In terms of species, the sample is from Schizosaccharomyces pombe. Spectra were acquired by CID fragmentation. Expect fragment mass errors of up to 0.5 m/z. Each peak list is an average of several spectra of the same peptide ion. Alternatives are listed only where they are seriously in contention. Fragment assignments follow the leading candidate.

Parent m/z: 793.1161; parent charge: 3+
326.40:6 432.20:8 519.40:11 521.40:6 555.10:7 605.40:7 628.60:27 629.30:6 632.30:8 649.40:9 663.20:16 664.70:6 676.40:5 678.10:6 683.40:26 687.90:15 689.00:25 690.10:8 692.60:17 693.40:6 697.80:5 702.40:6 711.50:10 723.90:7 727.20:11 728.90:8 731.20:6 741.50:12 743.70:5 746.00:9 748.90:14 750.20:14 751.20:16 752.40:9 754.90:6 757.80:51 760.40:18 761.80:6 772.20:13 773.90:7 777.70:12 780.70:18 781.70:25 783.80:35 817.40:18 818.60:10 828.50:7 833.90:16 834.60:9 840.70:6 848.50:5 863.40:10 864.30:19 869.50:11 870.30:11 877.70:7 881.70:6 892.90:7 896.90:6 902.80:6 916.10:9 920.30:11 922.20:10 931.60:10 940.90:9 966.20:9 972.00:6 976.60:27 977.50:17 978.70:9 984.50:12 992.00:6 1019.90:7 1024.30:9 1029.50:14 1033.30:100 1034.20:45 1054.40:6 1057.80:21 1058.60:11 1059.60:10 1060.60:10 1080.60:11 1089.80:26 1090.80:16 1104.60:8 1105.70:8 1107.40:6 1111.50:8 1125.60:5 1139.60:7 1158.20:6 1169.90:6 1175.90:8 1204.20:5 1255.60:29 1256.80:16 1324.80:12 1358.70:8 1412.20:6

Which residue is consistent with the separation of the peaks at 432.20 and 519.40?
Measured gap 87.20 versus residue mass 87.03: a match to serine (S).

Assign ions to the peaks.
[(1033.30, "y20++"), (1255.60, "y12+"), (628.60, "y12++"), (976.60, "b10-H2O+"), (1089.80, "y21++"), (760.40, "y7+"), (817.40, "y8+"), (692.60, "y13++"), (833.90, "y16++"), (748.90, "y14++"), (984.50, "y19++"), (920.30, "y18++"), (519.40, "y5+"), (869.50, "y17++"), (863.40, "b9-H2O+"), (711.50, "b7+"), (818.60, "y8+ isotope"), (432.20, "y4+"), (632.30, "y6+")]

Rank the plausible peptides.
- QALPETAGLLKPVELGQLSGEVK: 0.99

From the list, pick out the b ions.
b7.

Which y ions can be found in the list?
y4, y5, y6, y7, y8, y12, y13, y14, y16, y17, y18, y19, y20 and y21.

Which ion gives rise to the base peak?
At m/z 1033.30 the ion is y20++, which denotes the last 20 residues (PETAGLLKPVELGQLSGEVK), charge 2+.

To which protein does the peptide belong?
Phospholipid-transporting ATPase C887.12 (SPBC887.12, O94296), residues 306 to 328.